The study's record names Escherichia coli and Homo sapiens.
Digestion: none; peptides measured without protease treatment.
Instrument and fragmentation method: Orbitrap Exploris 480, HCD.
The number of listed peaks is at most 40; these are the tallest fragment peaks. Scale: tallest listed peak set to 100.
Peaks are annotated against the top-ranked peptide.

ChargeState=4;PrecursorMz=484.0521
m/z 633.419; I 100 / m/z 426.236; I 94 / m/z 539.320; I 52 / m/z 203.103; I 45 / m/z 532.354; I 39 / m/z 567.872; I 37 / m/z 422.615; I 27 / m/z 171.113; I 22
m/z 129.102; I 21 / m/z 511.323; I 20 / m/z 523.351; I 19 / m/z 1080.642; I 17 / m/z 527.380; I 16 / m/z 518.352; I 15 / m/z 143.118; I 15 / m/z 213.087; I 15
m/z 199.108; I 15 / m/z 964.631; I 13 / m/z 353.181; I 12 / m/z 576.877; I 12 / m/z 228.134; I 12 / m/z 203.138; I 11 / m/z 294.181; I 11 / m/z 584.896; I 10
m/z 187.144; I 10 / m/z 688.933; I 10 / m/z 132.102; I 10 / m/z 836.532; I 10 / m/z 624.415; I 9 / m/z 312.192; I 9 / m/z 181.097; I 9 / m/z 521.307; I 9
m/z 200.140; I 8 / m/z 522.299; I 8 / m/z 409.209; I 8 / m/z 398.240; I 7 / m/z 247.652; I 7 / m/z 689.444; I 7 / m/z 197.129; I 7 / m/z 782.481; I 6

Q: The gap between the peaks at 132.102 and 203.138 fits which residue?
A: That is a gap of 71.036, so it matches alanine (A) (residue mass 71.037).

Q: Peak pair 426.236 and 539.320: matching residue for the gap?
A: The observed gap, 113.084, agrees with the residue mass of leucine or isoleucine (L/I), 113.084.

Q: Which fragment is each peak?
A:
y(1): 132.102
y(2): 203.138
y(9)²⁺: 527.380
y(10)²⁺: 584.896
y(11)²⁺: 633.419
y(11)³⁺: 422.615
b(2): 199.108
b(3): 312.192
b(4): 426.236
b(5): 539.320
y(11)-H2O²⁺: 624.415
y(12)-H2O²⁺: 688.933
b(2)-H2O: 181.097
b(3)-H2O: 294.181
b(4)-NH3: 409.209
b(5)-H2O: 521.307
a(2): 171.113
a(4): 398.240
a(5): 511.323
int. IN-CO: 200.140
int. PD: 213.087
int. IN: 228.134

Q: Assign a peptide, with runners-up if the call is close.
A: PTINIEPDIKRLLKVAI (99%)

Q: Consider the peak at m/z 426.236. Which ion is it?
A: m/z 426.236, ion b(4), the first 4 residues (PTIN), charge 1+.

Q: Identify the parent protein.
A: Glutathione peroxidase 2 (GPX2, P18283, Homo sapiens), residues 174 to 190.

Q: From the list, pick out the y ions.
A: y1, y2, y9, y10 and y11.